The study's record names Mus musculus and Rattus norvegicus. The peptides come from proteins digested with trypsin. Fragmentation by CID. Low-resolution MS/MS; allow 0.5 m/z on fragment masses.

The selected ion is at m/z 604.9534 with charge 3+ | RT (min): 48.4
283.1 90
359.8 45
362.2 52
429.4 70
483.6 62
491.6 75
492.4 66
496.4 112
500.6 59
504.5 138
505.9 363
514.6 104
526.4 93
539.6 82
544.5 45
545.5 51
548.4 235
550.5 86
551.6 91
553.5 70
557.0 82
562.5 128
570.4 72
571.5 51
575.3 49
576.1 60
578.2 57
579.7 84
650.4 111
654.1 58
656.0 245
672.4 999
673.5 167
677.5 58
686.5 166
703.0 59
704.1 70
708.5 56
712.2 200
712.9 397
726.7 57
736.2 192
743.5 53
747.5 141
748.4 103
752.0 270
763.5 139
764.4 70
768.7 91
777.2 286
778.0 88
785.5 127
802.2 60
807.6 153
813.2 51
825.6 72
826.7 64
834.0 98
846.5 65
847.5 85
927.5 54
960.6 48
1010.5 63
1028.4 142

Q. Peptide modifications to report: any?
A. The answer is no.

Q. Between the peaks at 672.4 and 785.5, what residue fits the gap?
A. The spacing comes out at 113.1. That corresponds to leucine or isoleucine (L/I), residue mass 113.1.

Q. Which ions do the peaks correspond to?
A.
| m/z | ion |
|---|---|
| 672.4 | y6 |
| 785.5 | y7 |
| 686.5 | y12(2+) |
| 752.0 | y13(2+) |
| 650.4 | b5 |
| 927.5 | b7 |
| 1028.4 | b8 |
| 514.6 | b8(2+) |
| 712.2 | b12(2+) |
| 834.0 | b14(2+) |
| 505.9 | b8-18(2+) |
| 562.5 | b9-18(2+) |
| 283.1 | a2 |
| 673.5 | y6 M+1 |

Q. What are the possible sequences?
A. {"YFMHAYNTISGHMLK": "99%"}